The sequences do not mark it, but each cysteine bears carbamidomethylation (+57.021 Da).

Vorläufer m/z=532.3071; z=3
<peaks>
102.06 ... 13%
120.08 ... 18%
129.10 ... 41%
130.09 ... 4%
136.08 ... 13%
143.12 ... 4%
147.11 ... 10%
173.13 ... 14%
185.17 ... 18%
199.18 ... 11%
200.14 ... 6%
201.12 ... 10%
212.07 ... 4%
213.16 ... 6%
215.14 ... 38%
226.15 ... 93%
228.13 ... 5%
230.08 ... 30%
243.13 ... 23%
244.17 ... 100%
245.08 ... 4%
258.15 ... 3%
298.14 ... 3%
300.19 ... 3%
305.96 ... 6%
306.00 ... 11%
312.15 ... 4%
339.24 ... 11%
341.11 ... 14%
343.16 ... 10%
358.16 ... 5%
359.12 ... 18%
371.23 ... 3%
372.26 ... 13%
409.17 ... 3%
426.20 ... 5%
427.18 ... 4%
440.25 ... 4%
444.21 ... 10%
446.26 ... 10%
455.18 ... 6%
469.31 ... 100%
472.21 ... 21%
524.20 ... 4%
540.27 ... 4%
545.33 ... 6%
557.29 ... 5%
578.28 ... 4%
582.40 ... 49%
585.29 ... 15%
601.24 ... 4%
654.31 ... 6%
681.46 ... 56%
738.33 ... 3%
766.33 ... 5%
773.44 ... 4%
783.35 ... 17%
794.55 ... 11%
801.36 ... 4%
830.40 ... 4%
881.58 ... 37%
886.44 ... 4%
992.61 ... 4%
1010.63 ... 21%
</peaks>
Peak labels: 102.06 -> immonium E | 129.10 -> y1-H2O | 130.09 -> y1-NH3 | 147.11 -> y1 | 173.13 -> SI-CO internal | 185.17 -> IV-CO internal | 200.14 -> NL-CO internal | 201.12 -> SI internal | 213.16 -> IV internal | 215.14 -> a2 | 226.15 -> y2-H2O | 228.13 -> NL internal | 230.08 -> DN internal | 243.13 -> b2 | 244.17 -> y2 | 245.08 -> ED internal | 300.19 -> SIV internal | 339.24 -> LPK internal | 341.11 -> EDN-H2O internal | 343.16 -> DNL internal | 358.16 -> b3 | 359.12 -> EDN internal | 372.26 -> y3 | 444.21 -> a4 | 455.18 -> b4-NH3 | 469.31 -> y4 | 472.21 -> b4 | 557.29 -> a5 | 582.40 -> y5 | 585.29 -> b5 | 681.46 -> y6 | 783.35 -> b7-H2O | 794.55 -> y7 | 801.36 -> b7 | 881.58 -> y8 | 992.61 -> y9-H2O | 1010.63 -> y9
Suggested sequence: IEDNLESIVLPKPK
Confidence: 0.99
Calculated mass: 1593.8978 Da | Bond coverage: 12 of 13 | Organism: Clostridioides difficile | Observed mass: 1593.899 Da | Residues whose order the peaks leave open: I1-E2

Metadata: The analysed material came from Clostridioides difficile 630. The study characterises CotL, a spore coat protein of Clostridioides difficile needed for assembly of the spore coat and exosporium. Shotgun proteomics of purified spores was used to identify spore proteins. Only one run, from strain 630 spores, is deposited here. Recorded for this sample: strain: 630; material: spores; extract: total spore proteins, urea 8 M. The proteins underwent trypsin digestion. Instrument: Q Exactive HF; fragmentation: HCD.